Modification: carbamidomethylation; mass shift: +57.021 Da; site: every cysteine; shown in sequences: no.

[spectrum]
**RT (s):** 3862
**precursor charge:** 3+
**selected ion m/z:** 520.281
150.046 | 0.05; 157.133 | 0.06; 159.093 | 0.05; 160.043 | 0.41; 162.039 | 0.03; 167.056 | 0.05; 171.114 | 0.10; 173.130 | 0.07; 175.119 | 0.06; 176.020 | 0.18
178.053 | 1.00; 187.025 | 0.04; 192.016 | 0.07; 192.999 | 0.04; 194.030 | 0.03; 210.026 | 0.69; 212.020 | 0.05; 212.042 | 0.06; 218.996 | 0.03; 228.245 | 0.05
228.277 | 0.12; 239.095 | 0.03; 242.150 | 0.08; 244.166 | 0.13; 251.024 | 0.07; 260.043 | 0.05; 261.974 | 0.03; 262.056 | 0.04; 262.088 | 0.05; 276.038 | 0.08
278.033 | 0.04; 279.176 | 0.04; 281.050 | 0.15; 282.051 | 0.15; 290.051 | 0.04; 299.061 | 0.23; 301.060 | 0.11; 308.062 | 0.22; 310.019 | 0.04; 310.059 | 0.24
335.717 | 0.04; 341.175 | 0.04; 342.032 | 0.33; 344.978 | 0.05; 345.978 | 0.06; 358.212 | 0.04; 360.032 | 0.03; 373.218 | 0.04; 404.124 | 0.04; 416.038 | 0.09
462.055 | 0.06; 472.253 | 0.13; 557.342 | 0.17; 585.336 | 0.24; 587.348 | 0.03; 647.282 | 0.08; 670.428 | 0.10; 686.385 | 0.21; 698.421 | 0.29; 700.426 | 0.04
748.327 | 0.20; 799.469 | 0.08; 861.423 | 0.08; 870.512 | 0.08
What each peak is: {"y2": 244.166, "y3": 358.212, "y5": 647.282, "y6": 748.327, "y7": 861.423, "b4": 472.253, "b5": 585.336, "b6": 698.421, "a2": 173.130, "a6": 670.428}
Peptide call: SIRDIIITCENPK [high, 99%]
Modified residues: only the fixed ones
Molecular formula: C66H115N19O22S
Calculated monoisotopic mass: 1557.8185 Da
Explained intensity: 18%
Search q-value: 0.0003
Precursor neutral mass: 1557.821 Da
Likely also present: VAAIEALPTR (2+, m/z 520.81): b2 171.114, y1 175.119, b3 242.150, y3 373.218, y5 557.342, y6 686.385, y7 799.469, y8 870.512

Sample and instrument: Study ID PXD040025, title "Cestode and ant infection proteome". Source organism: Temnothorax nylanderi. The study asks how the cestode Anomotaenia brevis changes its ant intermediate host Temnothorax nylanderi, which lives longer and changes behaviour and colour when infected. Haemolymph proteomes of infected ants and uninfected ants were compared to find parasite-secreted proteins and shifts in host proteins. Cleavage enzyme: trypsin. MS2 spectra: HCD, acquired on Q Exactive HF.